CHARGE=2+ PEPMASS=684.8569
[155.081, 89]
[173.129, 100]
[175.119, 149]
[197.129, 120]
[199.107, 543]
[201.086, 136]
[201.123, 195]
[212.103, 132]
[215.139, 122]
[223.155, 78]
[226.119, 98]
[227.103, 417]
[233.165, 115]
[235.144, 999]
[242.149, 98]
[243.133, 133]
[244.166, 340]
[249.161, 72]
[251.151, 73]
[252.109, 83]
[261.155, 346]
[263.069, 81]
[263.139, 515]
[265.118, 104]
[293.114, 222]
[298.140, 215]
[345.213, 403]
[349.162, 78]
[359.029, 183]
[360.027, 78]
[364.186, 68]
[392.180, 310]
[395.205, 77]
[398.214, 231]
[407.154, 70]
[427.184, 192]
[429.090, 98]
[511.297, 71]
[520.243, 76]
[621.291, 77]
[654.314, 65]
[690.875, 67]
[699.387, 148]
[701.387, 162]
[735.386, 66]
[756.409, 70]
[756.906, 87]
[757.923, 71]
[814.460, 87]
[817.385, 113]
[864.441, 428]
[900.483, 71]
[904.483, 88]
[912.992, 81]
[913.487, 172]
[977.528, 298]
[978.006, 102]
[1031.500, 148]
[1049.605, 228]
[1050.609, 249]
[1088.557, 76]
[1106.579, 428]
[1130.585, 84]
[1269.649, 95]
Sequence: VYEIYNEITPK (99%)
Calculated mass: 1367.6973 Da
Error: +1.4 ppm
Explained intensity: 39%
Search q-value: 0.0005
Protein match: DUF505 domain-containing protein (aq_752, O66955)
Protein's organism: Aquifex aeolicus
Precursor neutral mass: 1367.699 Da
Annotation: 235.144 is a_2, 244.166 is y_2, 263.139 is b_2, 345.213 is y_3, 364.186 is a_3, 392.180 is b_3, 407.154 is internal YNE, 520.243 is internal EIYN, 701.387 is y_6, 864.441 is y_7, 977.528 is y_8, 1088.557 is y_9-H2O, 1106.579 is y_9, 1269.649 is y_10

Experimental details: The biological material was derived from Aquifex aeolicus. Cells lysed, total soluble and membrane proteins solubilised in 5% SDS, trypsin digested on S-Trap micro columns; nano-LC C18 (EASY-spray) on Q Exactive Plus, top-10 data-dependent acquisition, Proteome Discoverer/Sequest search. Experimental condition: strain: VF5; material: cells; medium: SME mineral medium with thiosulfate under H2/CO2; time: late exponential phase; extract: total protein extract (5% SDS), S-Trap digestion. Protein digestion was performed with trypsin. Fragmentation was done with HCD.